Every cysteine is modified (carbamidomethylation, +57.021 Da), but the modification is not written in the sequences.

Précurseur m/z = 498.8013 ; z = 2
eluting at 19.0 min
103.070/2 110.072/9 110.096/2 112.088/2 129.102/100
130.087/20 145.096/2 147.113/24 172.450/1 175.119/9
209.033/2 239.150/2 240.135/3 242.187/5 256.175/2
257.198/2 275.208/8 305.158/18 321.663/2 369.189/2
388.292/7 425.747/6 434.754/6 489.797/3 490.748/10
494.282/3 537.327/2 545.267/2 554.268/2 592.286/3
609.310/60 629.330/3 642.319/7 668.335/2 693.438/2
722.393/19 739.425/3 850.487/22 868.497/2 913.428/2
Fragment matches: 147.11 (y1 +K), 275.21 (y2 +K), 388.29 (y3 +L), 256.18 (b2 +VR), 494.28 (b4 +TH), 609.31 (b5 +D), 305.16 (b5++), 722.39 (b6 +L), 850.49 (b7 +K), 425.75 (b7++), 129.10 (y1-H2O), 130.09 (y1-NH3), 257.20 (y2-H2O), 239.15 (b2-NH3), 592.29 (b5-NH3), 489.80 (prec-H2O++), 242.19 (internal LK), 110.07 (imm H), 112.09 (imm R-NH3)
Best candidate: VRTHDLKK [near certain, 99%]
Formula: C43H77N15O12; Error: +0.4 ppm; Matched intensity: 83%; Bond coverage: 5 of 7; Source protein: Pyruvate carboxylase, mitochondrial (PC, P11498); Species: Homo sapiens; Residues the ladder does not order: V1-R2, T3-H4

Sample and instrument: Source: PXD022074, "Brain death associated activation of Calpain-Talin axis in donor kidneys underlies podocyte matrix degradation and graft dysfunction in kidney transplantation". The analysed material came from Homo sapiens. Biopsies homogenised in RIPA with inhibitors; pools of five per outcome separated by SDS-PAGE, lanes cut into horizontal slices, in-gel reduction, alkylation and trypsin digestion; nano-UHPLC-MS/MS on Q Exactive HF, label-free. Experimental condition: run type: fraction series; material: kidney cortex biopsy, pooled; fraction: gel slice 06. The sample was digested using trypsin. For these measurements the instrument was Q Exactive HF.